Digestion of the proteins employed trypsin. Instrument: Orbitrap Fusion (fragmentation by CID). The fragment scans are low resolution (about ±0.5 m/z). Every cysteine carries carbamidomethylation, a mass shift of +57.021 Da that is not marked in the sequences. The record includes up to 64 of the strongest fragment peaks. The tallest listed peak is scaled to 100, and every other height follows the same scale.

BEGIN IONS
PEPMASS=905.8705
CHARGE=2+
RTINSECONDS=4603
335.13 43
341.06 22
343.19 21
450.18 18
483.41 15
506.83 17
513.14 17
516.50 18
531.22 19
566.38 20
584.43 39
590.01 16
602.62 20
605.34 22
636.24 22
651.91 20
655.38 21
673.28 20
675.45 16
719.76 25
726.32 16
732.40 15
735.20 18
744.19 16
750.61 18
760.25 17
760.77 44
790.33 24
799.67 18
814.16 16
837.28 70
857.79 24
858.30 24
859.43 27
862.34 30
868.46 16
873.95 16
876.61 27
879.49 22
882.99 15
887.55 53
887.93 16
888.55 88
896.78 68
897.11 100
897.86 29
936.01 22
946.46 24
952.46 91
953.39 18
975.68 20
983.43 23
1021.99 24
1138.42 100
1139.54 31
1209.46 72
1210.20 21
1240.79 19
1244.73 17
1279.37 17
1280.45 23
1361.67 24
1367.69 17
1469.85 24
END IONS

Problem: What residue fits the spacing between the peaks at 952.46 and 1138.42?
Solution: The spacing comes out at 185.96. That corresponds to tryptophan (W), residue mass 186.08.

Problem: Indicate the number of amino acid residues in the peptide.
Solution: 16 residues in total.

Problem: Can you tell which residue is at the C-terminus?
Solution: It is arginine (R).

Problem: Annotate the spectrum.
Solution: 335.13 y2, 450.18 y3, 636.24 y4, 837.28 y6, 952.46 y7, 1138.42 y8, 1209.46 y9, 605.34 y9²⁺, 1280.45 y10, 343.19 b4, 531.22 b6, 673.28 b8, 859.43 b9, 1361.67 b13, 513.14 b6-H2O, 655.38 b8-H2O, 946.46 a10, 897.11 precursor-H2O²⁺, 953.39 y7 isotope, 1139.54 y8 isotope

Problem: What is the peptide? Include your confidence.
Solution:
  AAEATSAAWDSNWDCR (confidence 99%)

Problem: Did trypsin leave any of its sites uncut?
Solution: Zero.